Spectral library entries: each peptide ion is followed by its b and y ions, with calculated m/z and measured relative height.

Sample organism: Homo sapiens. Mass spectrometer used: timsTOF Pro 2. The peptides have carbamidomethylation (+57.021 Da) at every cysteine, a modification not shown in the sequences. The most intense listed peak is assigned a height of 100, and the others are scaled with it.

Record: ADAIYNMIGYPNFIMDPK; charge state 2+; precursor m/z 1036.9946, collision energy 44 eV
(244.166 : 30)[y2] (258.108 : 68)[b3]
(359.193 : 43)[y3] (371.193 : 33)[b4]
(490.233 : 11)[y4] (534.256 : 12)[b5]
(603.317 : 35)[y5] (648.299 : 34)[b6]
(750.385 : 12)[y6] (779.339 : 65)[b7]
(864.428 : 10)[y7] (892.423 : 52)[b8]
(949.445 : 37)[b9] (961.481 : 56)[y8]
(1112.508 : 13)[b10] (1124.544 : 48)[y9]
(1181.566 : 50)[y10] (1294.650 : 100)[y11]
(1425.691 : 11)[y12] (1539.733 : 11)[y13]

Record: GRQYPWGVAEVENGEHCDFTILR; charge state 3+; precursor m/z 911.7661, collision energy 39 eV
(472.741 : 36)[b8^2+] (505.252 : 39)[b4]
(508.259 : 84)[b9^2+] (531.263 : 64)[y8^2+]
(572.780 : 90)[b10^2+] (595.785 : 55)[y9^2+]
(602.305 : 15)[b5] (622.315 : 69)[b11^2+]
(649.403 : 96)[y5] (681.317 : 37)[y11^2+]
(743.857 : 57)[b13^2+] (764.430 : 91)[y6]
(795.372 : 100)[y13^2+] (845.405 : 31)[b7]
(905.419 : 52)[b16^2+] (924.461 : 55)[y7]
(944.474 : 33)[b8] (1042.948 : 75)[b18^2+]
(1061.520 : 16)[y8] (1066.497 : 90)[y18^2+]
(1115.023 : 64)[y19^2+] (1116.482 : 40)[b19^2+]
(1144.553 : 37)[b10] (1167.006 : 15)[b20^2+]
(1196.555 : 70)[y20^2+] (1247.584 : 67)[y10]
(1361.627 : 61)[y11] (1372.664 : 61)[b12]
(1486.707 : 37)[b13] (1490.669 : 76)[y12]

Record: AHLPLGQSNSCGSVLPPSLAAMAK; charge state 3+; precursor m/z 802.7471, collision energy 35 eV
(322.187 : 39)[b3] (394.720 : 11)[y8^2+]
(443.247 : 100)[y9^2+] (459.743 : 63)[b9^2+]
(491.265 : 26)[y5] (499.789 : 28)[y10^2+]
(503.259 : 36)[b10^2+] (532.324 : 53)[b5]
(549.323 : 29)[y11^2+] (583.275 : 42)[b11^2+]
(611.785 : 50)[b12^2+] (655.301 : 33)[b13^2+]
(691.381 : 11)[y7] (701.365 : 21)[y14^2+]
(704.836 : 22)[b14^2+] (717.404 : 37)[b7]
(761.378 : 39)[b15^2+] (788.433 : 51)[y8]
(804.436 : 24)[b8] (885.486 : 81)[y9]
(918.479 : 21)[b9] (998.570 : 36)[y10]
(1005.511 : 9)[b10] (1097.639 : 10)[y11]
(1165.542 : 12)[b11] (1222.563 : 9)[b12]
(1408.664 : 22)[b14] (1521.748 : 14)[b15]

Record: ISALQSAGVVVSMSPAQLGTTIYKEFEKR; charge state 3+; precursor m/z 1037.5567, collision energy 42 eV
(272.160 : 30)[b3] (385.245 : 68)[b4]
(432.257 : 16)[y3] (513.303 : 70)[b5]
(600.335 : 57)[b6] (671.372 : 52)[b7]
(827.462 : 38)[b9] (926.531 : 31)[b10]
(1000.020 : 30)[y17^2+] (1025.599 : 13)[b11]
(1043.536 : 90)[y18^2+] (1093.070 : 14)[y19^2+]
(1112.631 : 16)[b12] (1142.604 : 79)[y20^2+]
(1192.138 : 34)[y21^2+] (1213.658 : 17)[y9]
(1220.649 : 100)[y22^2+] (1256.167 : 58)[y23^2+]
(1299.683 : 13)[y24^2+] (1363.713 : 53)[y25^2+]

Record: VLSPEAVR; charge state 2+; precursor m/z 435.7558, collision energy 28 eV
(213.160 : 28)[b2] (300.192 : 24)[b3]
(345.224 : 41)[y3] (474.267 : 29)[y4]
(571.320 : 93)[y5] (597.324 : 24)[b6]
(658.352 : 100)[y6] (771.436 : 31)[y7]

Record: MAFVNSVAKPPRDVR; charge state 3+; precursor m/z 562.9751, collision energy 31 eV
(274.187 : 100)[y2] (321.688 : 79)[y5^2+]
(350.153 : 17)[b3] (434.262 : 48)[y7^2+]
(449.222 : 38)[b4] (469.780 : 55)[y8^2+]
(474.752 : 44)[b9^2+] (519.314 : 95)[y9^2+]
(545.315 : 77)[y4] (562.830 : 53)[y10^2+]
(619.852 : 33)[y11^2+] (669.386 : 67)[y12^2+]
(742.920 : 18)[y13^2+] (778.439 : 17)[y14^2+]
(948.497 : 41)[b9]

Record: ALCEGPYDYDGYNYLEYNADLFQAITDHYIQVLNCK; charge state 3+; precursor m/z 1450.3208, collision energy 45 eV
(421.186 : 60)[y3] (474.202 : 52)[b4]
(531.223 : 50)[b5] (534.270 : 52)[y4]
(633.339 : 100)[y5] (1213.594 : 50)[y20^2+]
(1681.647 : 25)[b14]

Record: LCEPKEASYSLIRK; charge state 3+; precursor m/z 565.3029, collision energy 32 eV
(265.195 : 61)[y4^2+] (274.122 : 65)[b2]
(308.711 : 9)[y5^2+] (403.165 : 9)[b3]
(416.298 : 63)[y3] (500.217 : 21)[b4]
(529.382 : 65)[y4] (583.263 : 9)[b10^2+]
(597.846 : 51)[y10^2+] (616.414 : 100)[y5]
(646.372 : 31)[y11^2+] (757.355 : 19)[b6]
(779.477 : 22)[y6] (790.909 : 10)[y13^2+]
(828.392 : 53)[b7] (866.509 : 57)[y7]
(915.424 : 60)[b8] (937.547 : 99)[y8]
(1066.589 : 64)[y9] (1194.684 : 10)[y10]
(1291.737 : 48)[y11]